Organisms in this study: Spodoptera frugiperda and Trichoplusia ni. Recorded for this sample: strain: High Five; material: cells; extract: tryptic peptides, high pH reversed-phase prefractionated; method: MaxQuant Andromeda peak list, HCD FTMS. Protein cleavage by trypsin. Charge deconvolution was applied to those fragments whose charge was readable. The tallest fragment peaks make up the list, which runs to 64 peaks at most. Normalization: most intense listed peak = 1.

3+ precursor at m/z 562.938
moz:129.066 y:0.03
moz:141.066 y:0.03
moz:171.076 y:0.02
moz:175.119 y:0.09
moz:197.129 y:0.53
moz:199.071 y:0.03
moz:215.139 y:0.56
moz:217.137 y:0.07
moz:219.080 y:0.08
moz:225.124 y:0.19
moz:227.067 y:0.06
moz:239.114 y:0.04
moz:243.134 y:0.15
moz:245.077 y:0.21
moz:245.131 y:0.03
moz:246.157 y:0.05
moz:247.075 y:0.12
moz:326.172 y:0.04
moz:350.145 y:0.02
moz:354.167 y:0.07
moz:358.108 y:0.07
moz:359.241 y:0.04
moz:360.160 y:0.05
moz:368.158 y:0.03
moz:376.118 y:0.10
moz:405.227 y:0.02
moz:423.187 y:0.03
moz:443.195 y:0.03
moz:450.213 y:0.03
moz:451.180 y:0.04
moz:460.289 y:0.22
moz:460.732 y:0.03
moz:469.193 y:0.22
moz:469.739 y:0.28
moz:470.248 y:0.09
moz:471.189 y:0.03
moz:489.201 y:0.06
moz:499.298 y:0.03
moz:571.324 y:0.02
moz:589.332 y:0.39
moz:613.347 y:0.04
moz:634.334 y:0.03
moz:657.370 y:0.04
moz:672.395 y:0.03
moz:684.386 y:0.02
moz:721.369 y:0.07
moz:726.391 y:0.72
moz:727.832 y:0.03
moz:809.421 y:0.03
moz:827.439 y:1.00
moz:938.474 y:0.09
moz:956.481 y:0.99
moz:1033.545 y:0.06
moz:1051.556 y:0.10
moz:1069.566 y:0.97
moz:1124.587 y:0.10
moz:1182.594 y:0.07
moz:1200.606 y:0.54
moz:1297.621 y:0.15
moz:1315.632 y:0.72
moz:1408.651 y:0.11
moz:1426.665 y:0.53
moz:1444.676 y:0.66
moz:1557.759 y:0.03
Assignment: ELEDMLETHETLAR
Estimated confidence: very strong
Modifications: none
Elemental formula: C70H115N19O27S
Cleavages seen: 13 of 13
From protein: Myosin heavy chain, non-muscle isoform X1 (LOC113492215, A0A7E5VAS2)
Location: 1903-1916
Species: Trichoplusia ni
Marked peaks:
y1: 175.119
a2: 215.139
internal ML-CO: 217.137
internal DM-CO: 219.080
b2-H2O: 225.124
internal ED-H2O: 227.067
internal TH: 239.114
b2: 243.134
internal ED: 245.077
internal ML: 245.131
y2: 246.157
internal DM: 247.075
internal ETH-H2O: 350.145
b3-H2O: 354.167
internal EDM-H2O: 358.108
y3: 359.241
internal DML: 360.160
internal ETH: 368.158
internal EDM: 376.118
y4: 460.289
b4-H2O: 469.193
y8-H2O++: 469.739
internal LEDM: 489.201
y5-H2O: 571.324
y5: 589.332
y6: 726.391
y7-H2O: 809.421
y7: 827.439
y8-H2O: 938.474
y8: 956.481
y9-H2O: 1051.556
y9: 1069.566
y10-H2O: 1182.594
y10: 1200.606
y11-H2O: 1297.621
y11: 1315.632
y12-H2O: 1426.665
y12: 1444.676
y13: 1557.759